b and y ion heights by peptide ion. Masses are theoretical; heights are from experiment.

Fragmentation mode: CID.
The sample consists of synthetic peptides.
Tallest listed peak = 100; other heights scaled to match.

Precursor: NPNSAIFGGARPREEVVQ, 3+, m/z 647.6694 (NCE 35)
212.1030 3 b2
246.1448 2 y2
326.1459 1 b3
345.2133 1 y3
380.2034 1 y6(2+)
413.1779 2 b4
428.7298 1 y7(2+)
474.2558 1 y4
484.2150 2 b5
506.7803 1 y8(2+)
570.8096 6 y10(2+)
597.2991 2 b6
599.3204 21 y11(2+)
669.8549 1 b13(2+)
672.8546 25 y12(2+)
729.3966 48 y13(2+)
734.3762 1 b14(2+)
744.3675 1 b7
759.3995 1 y6
764.9152 36 y14(2+)
801.3890 1 b8
808.4312 100 y15(2+)
848.4317 5 b16(2+)
856.4523 8 y7
858.4105 1 b9
865.4526 38 y16(2+)
897.9659 33 b17(2+)
913.9790 4 y17(2+)
929.4476 1 b10
1085.5487 1 b11

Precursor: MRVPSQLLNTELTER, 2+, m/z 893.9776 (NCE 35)
288.1489 19 b2
304.1616 3 y2
387.2173 15 b3
405.2092 8 y3
431.7169 1 y7(2+)
463.2680 2 b8(2+)
484.2701 2 b4
488.2589 1 y8(2+)
518.2933 48 y4
520.2895 1 b9(2+)
570.8134 4 b10(2+)
571.3021 8 b5
635.3347 5 b11(2+)
647.3359 15 y5
652.3463 4 y11(2+)
691.8766 5 b12(2+)
699.3607 11 b6
700.8726 15 y12(2+)
742.4005 2 b13(2+)
748.3835 16 y6
750.4069 5 y13(2+)
812.4447 22 b7
828.4574 7 y14(2+)
862.4265 51 y7
925.5288 31 b8
975.5106 29 y8
1039.5717 24 b9
1088.5946 29 y9
1140.6194 12 b10
1216.6532 11 y10
1269.6620 75 b11
1303.6852 13 y11
1382.7461 27 b12
1400.7380 100 y12
1483.7937 11 b13
1499.8064 40 y13
1612.8363 58 b14

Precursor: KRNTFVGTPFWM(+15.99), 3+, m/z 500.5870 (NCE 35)
143.1053 1 b2(2+)
166.0532 7 y1
200.1268 1 b3(2+)
250.6506 1 b4(2+)
285.2033 1 b2
324.1848 1 b5(2+)
352.1326 14 y2
373.7190 2 b6(2+)
399.2463 1 b3
402.2298 1 b7(2+)
452.7536 5 b8(2+)
500.2939 1 b4
574.8142 45 b10(2+)
596.2537 2 y4
647.3624 1 b5
667.8538 100 b11(2+)
686.3293 1 y11(2+)
697.3014 1 y5
746.4308 1 b6
754.3229 1 y6
803.4523 1 b7
853.3913 1 y7
904.4999 1 b8
1148.6211 1 b10

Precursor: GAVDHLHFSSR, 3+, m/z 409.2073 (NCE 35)
129.0659 5 b2
175.0951 1 y3(2+)
175.1190 1 y1
228.1343 5 b3
240.6137 1 b5(2+)
248.6293 3 y4(2+)
262.1510 1 y2
317.1588 5 y5(2+)
343.1612 4 b4
349.1830 11 y3
365.6852 28 b7(2+)
373.7008 9 y6(2+)
439.2194 8 b8(2+)
442.2303 32 y7(2+)
480.2201 3 b5
482.7354 2 b9(2+)
496.2514 26 y4
499.7438 54 y8(2+)
526.2514 1 b10(2+)
549.2780 100 y9(2+)
584.7965 1 y10(2+)
593.3042 2 b6
633.3104 6 y5
730.3631 2 b7
746.3944 2 y6
883.4533 1 y7

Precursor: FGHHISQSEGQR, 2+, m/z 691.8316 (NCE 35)
303.1775 1 y2
342.1561 17 b3
360.1990 15 y3
452.7278 1 y8(2+)
479.2150 20 b4
489.2416 3 y4
512.2358 3 b9(2+)
521.2573 28 y9(2+)
540.7465 1 b10(2+)
576.2736 12 y5
589.7867 77 y10(2+)
592.2991 41 b5
618.2974 9 y11(2+)
679.3311 3 b6
704.3322 8 y6
791.3642 100 y7
807.3896 7 b7
894.4217 3 b8
904.4483 62 y8
1023.4643 11 b9
1041.5072 67 y9
1080.4857 1 b10
1178.5662 1 y10
1208.5443 4 b11

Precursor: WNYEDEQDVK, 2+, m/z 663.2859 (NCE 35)
246.1812 10 y2
301.1295 23 b2
309.6583 1 y5(2+)
361.2082 10 y3
367.1718 1 y6(2+)
464.1928 10 b3
489.2667 14 y4
513.2247 8 y8(2+)
570.2462 1 y9(2+)
593.2354 7 b4
618.3093 18 y5
708.2624 6 b5
733.3363 35 y6
837.3050 3 b6
862.3788 42 y7
965.3635 3 b7
1025.4421 100 y8
1080.3905 15 b8
1139.4851 12 y9
1179.4589 8 b9

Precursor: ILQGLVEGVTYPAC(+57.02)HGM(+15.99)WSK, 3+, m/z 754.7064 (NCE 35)
210.6157 1 y3(2+)
227.1754 4 b2
234.1448 1 y2
284.1334 2 y4(2+)
355.2340 5 b3
381.1736 3 y6(2+)
412.2554 3 b4
420.2242 1 y3
461.1889 2 y7(2+)
525.3395 9 b5
545.2339 13 y9(2+)
567.2595 3 y4
624.2810 12 y5
624.4079 12 b6
626.7655 13 y10(2+)
677.2894 16 y11(2+)
726.8235 22 y12(2+)
761.3399 1 y6
810.4720 7 b8
819.8556 30 y14(2+)
819.9191 30 b15(2+)
848.4298 2 b16(2+)
869.3898 72 y15(2+)
909.5404 4 b9
921.3705 2 y7
925.9318 17 y16(2+)
954.4426 100 y17(2+)
992.4077 5 y8
1010.5881 20 b10
1018.4719 83 y18(2+)
1058.5032 2 b19(2+)
1075.0139 5 y19(2+)
1089.4604 12 y9
1173.6514 1 b11
1252.5238 2 y10
1270.7042 1 b12
1341.7413 1 b13
1353.5714 1 y11
1501.7720 1 b14
1509.6614 1 y13
1638.7040 1 y14
1638.8308 1 b15

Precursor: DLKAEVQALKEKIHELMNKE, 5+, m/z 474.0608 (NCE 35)
148.0604 1 y1
195.6028 1 y3(2+)
229.1183 4 b2
261.1230 1 y4(2+)
276.1554 1 y2
279.1501 1 b5(2+)
317.6651 1 y5(2+)
328.6843 3 b6(2+)
338.5077 1 y8(3+)
357.2133 1 b3
366.2169 1 b10(3+)
381.2060 1 y9(3+)
382.1864 2 y6(2+)
390.1983 4 y3
392.7136 3 b7(2+)
409.2311 1 b11(3+)
424.2202 22 y10(3+)
428.2322 7 b8(2+)
428.2504 7 b4
450.7158 1 y7(2+)
466.9185 1 y11(3+)
489.6241 1 b13(3+)
504.6132 11 y12(3+)
507.2579 1 y8(2+)
521.2388 8 y4
535.3104 1 b14(3+)
557.2930 28 b5
571.3054 100 y9(2+)
578.3246 9 b15(3+)
604.0012 13 y15(3+)
616.0193 4 b16(3+)
634.3229 2 y5
635.8267 4 y10(2+)
647.0154 3 y16(3+)
656.3614 9 b6
659.6995 3 b17(3+)
670.6945 2 y17(3+)
677.3904 1 b12(2+)
697.7137 2 b18(3+)
699.8741 3 y11(2+)
740.4120 1 b19(3+)
751.0875 1 y19(3+)
756.4161 1 y12(2+)
763.3655 1 y6
784.4199 1 b7
791.9347 1 y13(2+)
802.4620 1 b14(2+)
855.4570 1 b8
866.9832 1 b15(2+)
900.4244 1 y7
905.4982 1 y15(2+)
923.5253 1 b16(2+)
968.5411 1 b9
1005.5381 1 y17(2+)
1013.5084 1 y8
1096.6361 1 b10
1270.6460 1 y10

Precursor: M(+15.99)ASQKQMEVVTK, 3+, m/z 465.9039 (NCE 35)
147.1128 1 y1
174.1181 1 y3(2+)
219.0798 6 b2
223.6523 1 y4(2+)
248.1605 3 y2
281.6363 1 b5(2+)
288.1736 3 y5(2+)
306.1118 2 b3
345.6656 3 b6(2+)
347.2289 6 y3
353.6938 2 y6(2+)
411.1859 5 b7(2+)
417.7231 67 y7(2+)
434.1704 100 b4
446.2973 14 y4
475.7072 12 b8(2+)
481.7706 2 y8(2+)
525.2413 2 b9(2+)
545.7999 4 y9(2+)
562.2654 33 b5
574.7756 2 b10(2+)
575.3399 26 y5
589.3159 34 y10(2+)
624.8345 11 y11(2+)
625.2994 11 b11(2+)
690.3239 3 b6
706.3804 7 y6
821.3644 1 b7
834.4390 3 y7
950.4070 2 b8
962.5339 1 y8
1049.4755 1 b9
1148.5438 1 b10

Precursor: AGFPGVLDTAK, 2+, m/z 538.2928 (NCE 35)
218.1499 1 y2
274.1579 1 y5(2+)
276.1343 14 b3
319.1976 2 y3
373.1870 3 b4
400.7292 100 y8(2+)
430.2085 1 b5
434.2245 4 y4
474.2635 29 y9(2+)
502.7742 1 y10(2+)
529.2769 11 b6
547.3086 6 y5
642.3610 4 b7
646.3770 2 y6
703.3985 6 y7
757.3879 1 b8
800.4512 63 y8
858.4356 1 b9
929.4727 1 b10
947.5197 1 y9
1004.5411 1 y10